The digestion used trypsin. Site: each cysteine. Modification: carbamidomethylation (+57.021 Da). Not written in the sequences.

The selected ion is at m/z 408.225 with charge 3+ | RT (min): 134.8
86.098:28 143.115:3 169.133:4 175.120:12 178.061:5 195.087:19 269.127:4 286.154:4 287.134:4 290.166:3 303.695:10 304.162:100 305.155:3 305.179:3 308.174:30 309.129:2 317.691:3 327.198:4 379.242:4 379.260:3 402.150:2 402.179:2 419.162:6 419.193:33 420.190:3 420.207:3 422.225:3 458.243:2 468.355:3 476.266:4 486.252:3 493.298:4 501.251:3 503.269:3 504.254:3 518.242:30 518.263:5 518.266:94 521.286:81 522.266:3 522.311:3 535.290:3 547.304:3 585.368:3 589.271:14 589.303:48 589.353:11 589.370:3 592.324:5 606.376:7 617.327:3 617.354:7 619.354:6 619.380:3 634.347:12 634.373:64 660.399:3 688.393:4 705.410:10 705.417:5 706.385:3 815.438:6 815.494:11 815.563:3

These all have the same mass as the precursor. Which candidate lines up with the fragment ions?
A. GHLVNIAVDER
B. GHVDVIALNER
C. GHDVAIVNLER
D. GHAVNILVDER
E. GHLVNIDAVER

(A)
Matched b and y ions per candidate: 12 for A, 3 for B, 3 for C, 7 for D and 9 for E.

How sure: 0.99
Interpreted peaks: 304.16 -> y_2, 521.29 -> b_5, 634.37 -> b_6, 589.30 -> y_5, 419.19 -> y_3, 308.17 -> b_3, 86.10 -> imm L/I, 195.09 -> b_2, 175.12 -> y_1, 705.41 -> b_7, 617.35 -> b_6-NH3, 606.38 -> a_6, 518.26 -> y_4, 493.30 -> a_5, 286.15 -> y_2-H2O, 287.13 -> y_2-NH3, 688.39 -> b_7-NH3, 420.19 -> y_3 iso1, 317.69 -> b_6++, 504.25 -> b_5-NH3, 290.17 -> b_3-H2O, 503.27 -> b_5-H2O, 458.24 -> y_8++